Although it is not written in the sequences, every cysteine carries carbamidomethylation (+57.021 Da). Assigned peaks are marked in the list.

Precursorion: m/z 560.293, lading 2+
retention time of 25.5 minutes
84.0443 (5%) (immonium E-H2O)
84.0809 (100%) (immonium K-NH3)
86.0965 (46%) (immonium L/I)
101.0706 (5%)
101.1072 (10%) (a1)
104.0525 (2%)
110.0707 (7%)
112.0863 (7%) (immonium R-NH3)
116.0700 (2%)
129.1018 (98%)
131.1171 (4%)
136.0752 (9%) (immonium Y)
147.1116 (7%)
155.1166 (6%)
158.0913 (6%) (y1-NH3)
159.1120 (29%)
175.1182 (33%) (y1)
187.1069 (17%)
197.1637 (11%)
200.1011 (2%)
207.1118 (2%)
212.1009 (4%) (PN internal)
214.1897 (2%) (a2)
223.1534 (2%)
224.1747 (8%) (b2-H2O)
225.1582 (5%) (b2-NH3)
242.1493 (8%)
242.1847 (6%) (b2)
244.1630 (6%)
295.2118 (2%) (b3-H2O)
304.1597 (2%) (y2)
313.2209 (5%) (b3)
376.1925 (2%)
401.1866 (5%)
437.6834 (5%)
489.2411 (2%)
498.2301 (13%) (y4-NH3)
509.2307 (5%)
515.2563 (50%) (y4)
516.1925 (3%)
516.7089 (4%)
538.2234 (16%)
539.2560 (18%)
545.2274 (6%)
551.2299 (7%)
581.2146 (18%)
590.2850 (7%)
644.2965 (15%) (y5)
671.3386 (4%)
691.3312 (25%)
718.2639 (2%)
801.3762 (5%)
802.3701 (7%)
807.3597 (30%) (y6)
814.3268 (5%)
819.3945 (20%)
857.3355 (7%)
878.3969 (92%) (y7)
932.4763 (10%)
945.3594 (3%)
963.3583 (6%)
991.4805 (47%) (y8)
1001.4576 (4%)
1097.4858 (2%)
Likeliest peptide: KLAYEPNER
How sure: 99%
Chemical formula: C49H78N14O16 | Calculated mass: 1118.5720 Da | Bonds covered: 7 of 8 | Protein match: AASS (MEDL_1587, A0A8S3PRE3) | Protein positions: 836-844 | Protein's organism: Mytilus edulis | Order not shown by the fragments: P6-N7

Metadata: Species: Mytilus edulis. The sample: material: digestive gland mitochondria; extract: phosphoprotein enrichment; treatment: normoxic control. Peptides were generated by digestion with trypsin. Instrument = Q Exactive.